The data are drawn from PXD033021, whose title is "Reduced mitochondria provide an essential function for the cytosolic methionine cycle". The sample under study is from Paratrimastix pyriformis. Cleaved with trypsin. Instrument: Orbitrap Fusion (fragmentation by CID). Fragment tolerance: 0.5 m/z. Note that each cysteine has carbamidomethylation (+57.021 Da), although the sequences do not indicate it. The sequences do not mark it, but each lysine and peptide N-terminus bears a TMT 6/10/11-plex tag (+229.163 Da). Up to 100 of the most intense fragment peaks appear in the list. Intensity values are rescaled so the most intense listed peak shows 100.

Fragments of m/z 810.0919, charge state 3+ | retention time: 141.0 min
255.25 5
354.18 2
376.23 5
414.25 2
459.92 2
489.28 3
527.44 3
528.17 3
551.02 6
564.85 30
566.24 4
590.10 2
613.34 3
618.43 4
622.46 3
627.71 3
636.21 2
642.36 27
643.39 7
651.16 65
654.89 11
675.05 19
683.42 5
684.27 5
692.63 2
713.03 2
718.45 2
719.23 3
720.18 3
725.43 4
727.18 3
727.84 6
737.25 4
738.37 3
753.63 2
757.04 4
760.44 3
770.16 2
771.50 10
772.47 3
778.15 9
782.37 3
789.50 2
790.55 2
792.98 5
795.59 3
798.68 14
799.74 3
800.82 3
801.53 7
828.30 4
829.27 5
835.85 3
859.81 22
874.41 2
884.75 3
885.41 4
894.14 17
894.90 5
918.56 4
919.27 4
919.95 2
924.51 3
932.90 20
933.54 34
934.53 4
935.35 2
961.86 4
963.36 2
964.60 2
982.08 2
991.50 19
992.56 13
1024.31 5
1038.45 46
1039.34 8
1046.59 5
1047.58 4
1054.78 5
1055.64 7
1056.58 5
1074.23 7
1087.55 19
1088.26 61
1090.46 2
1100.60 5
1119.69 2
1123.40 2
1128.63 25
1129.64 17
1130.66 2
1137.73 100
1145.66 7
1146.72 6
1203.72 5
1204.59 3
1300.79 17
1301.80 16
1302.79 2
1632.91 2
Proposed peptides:
- ALIDEGYHPPTMYFPLVVH [0.99]
Formula: C113[13C]4H171N24[15N]O29S | Theoretical neutral mass: 2427.2500 Da | Precursor error: +1.6 ppm | Backbone bonds with an ion: 12 of 18 | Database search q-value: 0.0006 | Observed mass: 2427.254 Da | Peptide ends: one end was not made by the enzyme
Marked peaks:
* 255.25 = y2
* 354.18 = y3
* 874.41 = y7
* 1203.72 = y10
* 1300.79 = y11
* 651.16 = y11^2
* 894.14 = y15^2
* 414.25 = b2
* 527.44 = b3
* 642.36 = b4
* 771.50 = b5
* 991.50 = b7
* 1128.63 = b8
* 564.85 = b8^2
* 613.34 = b9^2
* 778.15 = b12^2
* 859.81 = b13^2
* 932.90 = b14^2
* 1038.45 = b16^2
* 1087.55 = b17^2
* 643.39 = b4 M+1
* 772.47 = b5 M+1
* 992.56 = b7 M+1
* 1129.64 = b8 M+1
* 1204.59 = y10 M+1
* 1301.80 = y11 M+1